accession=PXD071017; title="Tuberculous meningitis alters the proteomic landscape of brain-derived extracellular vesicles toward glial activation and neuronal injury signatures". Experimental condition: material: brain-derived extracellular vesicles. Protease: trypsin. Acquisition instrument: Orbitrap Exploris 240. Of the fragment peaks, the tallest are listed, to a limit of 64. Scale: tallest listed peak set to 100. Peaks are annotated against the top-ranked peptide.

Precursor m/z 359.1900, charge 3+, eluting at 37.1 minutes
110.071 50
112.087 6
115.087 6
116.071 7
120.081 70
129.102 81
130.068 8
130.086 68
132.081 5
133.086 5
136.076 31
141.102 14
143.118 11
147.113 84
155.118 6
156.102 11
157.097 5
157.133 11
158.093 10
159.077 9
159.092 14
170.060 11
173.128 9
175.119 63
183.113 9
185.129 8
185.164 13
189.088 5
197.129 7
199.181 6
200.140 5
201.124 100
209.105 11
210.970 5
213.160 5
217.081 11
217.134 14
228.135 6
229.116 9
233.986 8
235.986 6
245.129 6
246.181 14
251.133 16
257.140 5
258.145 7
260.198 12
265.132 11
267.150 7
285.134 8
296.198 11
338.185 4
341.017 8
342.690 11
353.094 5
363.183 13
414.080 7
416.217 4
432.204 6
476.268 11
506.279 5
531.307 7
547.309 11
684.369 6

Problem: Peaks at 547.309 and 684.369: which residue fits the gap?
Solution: The residue mass of histidine (H) is 137.059, which matches the gap of 137.060.

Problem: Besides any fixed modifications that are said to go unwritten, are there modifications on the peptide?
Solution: None.

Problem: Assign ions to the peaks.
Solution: 110.071 is imm H, 120.081 is imm F, 129.102 is y1-H2O, 130.068 is y2-NH3²⁺, 130.086 is y1-NH3, 147.113 is y1, 217.134 is a2, 245.129 is b2, 258.145 is y2-H2O, 265.132 is b4²⁺, 342.690 is y6²⁺, 363.183 is y3, 416.217 is y7²⁺, 432.204 is int. FFH, 476.268 is y4, 547.309 is y5, 684.369 is y6

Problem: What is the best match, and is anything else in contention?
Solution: PFFHALSEK (prob. 99%)

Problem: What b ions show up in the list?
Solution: b2 and b4.

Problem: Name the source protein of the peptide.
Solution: Thioredoxin (TXN, P08628), residues 40 to 48.